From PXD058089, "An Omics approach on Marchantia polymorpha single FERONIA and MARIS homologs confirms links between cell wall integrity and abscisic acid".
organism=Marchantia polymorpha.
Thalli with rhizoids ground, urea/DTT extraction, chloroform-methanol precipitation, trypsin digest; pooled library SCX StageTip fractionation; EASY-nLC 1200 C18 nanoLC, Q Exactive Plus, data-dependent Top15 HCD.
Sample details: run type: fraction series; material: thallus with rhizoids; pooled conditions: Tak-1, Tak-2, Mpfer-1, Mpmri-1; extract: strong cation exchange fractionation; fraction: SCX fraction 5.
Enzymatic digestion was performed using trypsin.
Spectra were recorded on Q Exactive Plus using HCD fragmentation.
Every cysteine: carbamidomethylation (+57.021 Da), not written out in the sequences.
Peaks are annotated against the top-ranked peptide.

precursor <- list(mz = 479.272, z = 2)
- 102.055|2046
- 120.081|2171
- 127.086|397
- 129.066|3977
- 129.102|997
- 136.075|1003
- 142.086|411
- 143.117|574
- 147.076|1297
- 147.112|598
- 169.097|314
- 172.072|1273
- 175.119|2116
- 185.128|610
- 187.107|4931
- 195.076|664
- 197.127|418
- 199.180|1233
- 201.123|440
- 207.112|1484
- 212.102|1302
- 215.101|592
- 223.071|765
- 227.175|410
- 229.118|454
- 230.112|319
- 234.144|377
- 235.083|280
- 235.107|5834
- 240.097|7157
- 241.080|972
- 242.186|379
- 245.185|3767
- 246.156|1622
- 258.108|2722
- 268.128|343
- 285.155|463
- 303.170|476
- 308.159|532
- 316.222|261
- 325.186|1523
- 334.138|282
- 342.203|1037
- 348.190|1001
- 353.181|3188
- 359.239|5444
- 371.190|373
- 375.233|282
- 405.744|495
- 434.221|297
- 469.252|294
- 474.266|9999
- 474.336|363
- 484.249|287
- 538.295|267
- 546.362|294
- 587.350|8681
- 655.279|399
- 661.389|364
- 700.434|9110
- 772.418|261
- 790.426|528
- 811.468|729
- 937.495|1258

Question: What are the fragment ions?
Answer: y1 +R (175.119); y2 +A (246.156); y3 +L (359.239); y4 +D (474.266); y5 +L (587.350); y6 +L (700.434); b2 +EQ (258.108); b3 +L (371.190); y7-17 (811.468); y7-18^2 (405.744); b2-18 (240.097); b2-17 (241.080); b3-18 (353.181); a1 (102.055); a2 (230.112); int. LA (185.128); int. LL-28 (199.180); int. LD-28 (201.123); int. LL (227.175); int. LD (229.118); int. LLD (342.203)

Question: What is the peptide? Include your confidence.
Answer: EQLLDLAR
Conf.: 99%

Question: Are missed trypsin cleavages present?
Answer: Missed sites: 0.

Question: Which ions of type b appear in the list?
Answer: b2 and b3.

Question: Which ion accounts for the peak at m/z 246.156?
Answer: Peak at m/z 246.156, assigned y2: the last 2 residues (AR), charge 1+.